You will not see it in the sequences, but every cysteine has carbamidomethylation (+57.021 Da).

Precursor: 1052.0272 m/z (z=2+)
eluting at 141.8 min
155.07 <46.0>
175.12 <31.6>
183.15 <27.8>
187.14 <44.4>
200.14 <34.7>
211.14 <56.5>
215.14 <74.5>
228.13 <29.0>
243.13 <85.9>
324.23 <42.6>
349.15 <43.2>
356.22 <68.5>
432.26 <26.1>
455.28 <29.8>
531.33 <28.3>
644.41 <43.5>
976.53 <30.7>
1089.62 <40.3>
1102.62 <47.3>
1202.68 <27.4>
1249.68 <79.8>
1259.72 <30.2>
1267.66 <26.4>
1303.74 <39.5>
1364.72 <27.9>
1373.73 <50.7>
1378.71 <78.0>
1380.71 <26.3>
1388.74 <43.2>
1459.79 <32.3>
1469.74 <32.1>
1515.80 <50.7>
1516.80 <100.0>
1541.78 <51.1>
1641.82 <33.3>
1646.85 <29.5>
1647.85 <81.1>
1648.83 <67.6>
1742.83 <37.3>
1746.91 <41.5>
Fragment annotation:
mz,ion
1267.66,y11
1469.74,y13 +AM
1641.82,y15 +TA
349.15,b4
1380.71,y12-H2O
Proposed peptide: YGGAITAAMFLEEFVGEGIK
Confidence: 0.60
Close rivals: another sequence or form 0.40

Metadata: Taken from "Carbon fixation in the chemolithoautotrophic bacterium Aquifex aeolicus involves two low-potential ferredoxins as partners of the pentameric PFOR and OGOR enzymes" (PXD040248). The sample was taken from Aquifex aeolicus. Sample conditions: strain: VF5; material: cells; medium: SME mineral medium with thiosulfate under H2/CO2; time: late exponential phase; extract: total protein extract (5% SDS), S-Trap digestion. Protease used: trypsin. Recorded with HCD fragmentation (instrument: Q Exactive).